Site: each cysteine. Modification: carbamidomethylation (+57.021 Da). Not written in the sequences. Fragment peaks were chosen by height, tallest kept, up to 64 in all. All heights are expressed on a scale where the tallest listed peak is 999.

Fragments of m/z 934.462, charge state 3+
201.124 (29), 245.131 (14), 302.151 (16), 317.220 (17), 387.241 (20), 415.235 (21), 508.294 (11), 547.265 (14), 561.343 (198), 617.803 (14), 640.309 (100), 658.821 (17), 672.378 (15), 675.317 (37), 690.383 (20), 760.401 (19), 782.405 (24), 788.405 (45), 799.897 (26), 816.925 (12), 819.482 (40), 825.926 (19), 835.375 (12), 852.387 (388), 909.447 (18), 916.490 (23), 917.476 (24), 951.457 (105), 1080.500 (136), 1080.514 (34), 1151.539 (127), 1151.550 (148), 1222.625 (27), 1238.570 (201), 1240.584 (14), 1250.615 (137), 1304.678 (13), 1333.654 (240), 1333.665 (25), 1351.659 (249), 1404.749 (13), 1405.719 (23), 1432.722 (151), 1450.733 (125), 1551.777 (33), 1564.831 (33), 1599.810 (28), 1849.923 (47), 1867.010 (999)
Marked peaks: 640.309 = y6, 852.387 = y8, 951.457 = y9, 1238.570 = y12, 1551.777 = y15, 909.447 = b9, 1080.500 = b11, 1151.539 = b12, 1250.615 = b13, 1351.659 = b14, 1450.733 = b15, 782.405 = b16++, 825.926 = b17++, 1333.654 = b14-H2O, 1432.722 = b15-H2O, 816.925 = b17-H2O++, 1222.625 = a13, 201.124 = internal VT
Best hit: KLGDTHAADGNAVTVLSAEVPDSTGYGR, probability 0.90
Modified residues: none
Chemical formula: C118H189N35O44
Share of listed intensity explained: 52%
Bond coverage: 11 of 27
From protein: Bifunctional protein GlmU (glmU, A0ABY3ZA39)
Residues: 124-151
Protein's organism: Streptomyces rimosus
Precursor neutral mass: 2800.364 Da
Order taken from the database: K1-D9, G10-N11, A18-E19, P21-D22, S23-R28

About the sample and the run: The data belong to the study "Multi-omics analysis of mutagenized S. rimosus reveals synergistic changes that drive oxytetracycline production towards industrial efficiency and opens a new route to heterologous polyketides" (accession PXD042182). This sample is of Streptomyces rimosus subsp. rimosus origin. Sample conditions: material: cells. Peptides were produced with trypsin as the protease. Analysis was carried out on Q Exactive HF. Fragment peaks have been charge-reduced to 1+ wherever their charge could be determined.